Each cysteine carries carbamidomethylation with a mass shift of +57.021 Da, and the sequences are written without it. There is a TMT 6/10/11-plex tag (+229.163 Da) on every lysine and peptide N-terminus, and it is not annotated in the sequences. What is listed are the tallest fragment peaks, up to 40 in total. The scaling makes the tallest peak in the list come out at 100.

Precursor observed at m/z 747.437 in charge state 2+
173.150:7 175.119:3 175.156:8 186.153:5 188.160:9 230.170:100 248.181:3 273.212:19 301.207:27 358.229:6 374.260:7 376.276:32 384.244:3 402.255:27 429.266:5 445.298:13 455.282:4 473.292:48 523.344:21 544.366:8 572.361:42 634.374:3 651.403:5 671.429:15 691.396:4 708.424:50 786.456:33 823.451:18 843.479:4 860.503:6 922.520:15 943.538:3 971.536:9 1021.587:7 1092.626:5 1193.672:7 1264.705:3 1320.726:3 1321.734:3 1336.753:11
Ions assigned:
230.170 cleaved tag
708.424 y4
473.292 b3
572.361 b4
786.456 b6
376.276 y1
402.255 b2
301.207 b1
523.344 y2
273.212 a1
823.451 y5
671.429 b5
922.520 y6
445.298 a3
971.536 b8
544.366 a4
1021.587 y7
1193.672 y9
374.260 a2
1092.626 y8
651.403 y3
455.282 b3-18
843.479 b7
691.396 y4-17
634.374 y3-17
943.538 a8
384.244 b2-18
Candidate: ATAVVDGQFK [0.99]
Modified residues: only the fixed ones
Elemental formula: C62[13C]8H114N14[15N]2O19
Calculated monoisotopic mass: 1492.8655 Da
Explained intensity: 88%
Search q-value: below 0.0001
Measured neutral mass: 1492.859 Da

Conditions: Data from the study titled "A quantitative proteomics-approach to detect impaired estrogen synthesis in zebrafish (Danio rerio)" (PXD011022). Source species: Danio rerio. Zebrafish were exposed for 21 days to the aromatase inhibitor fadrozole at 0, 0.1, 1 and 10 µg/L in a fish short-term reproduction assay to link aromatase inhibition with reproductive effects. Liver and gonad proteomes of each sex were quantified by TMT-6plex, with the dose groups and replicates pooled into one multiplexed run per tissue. Protease used: trypsin. The peptides were measured on Q Exactive.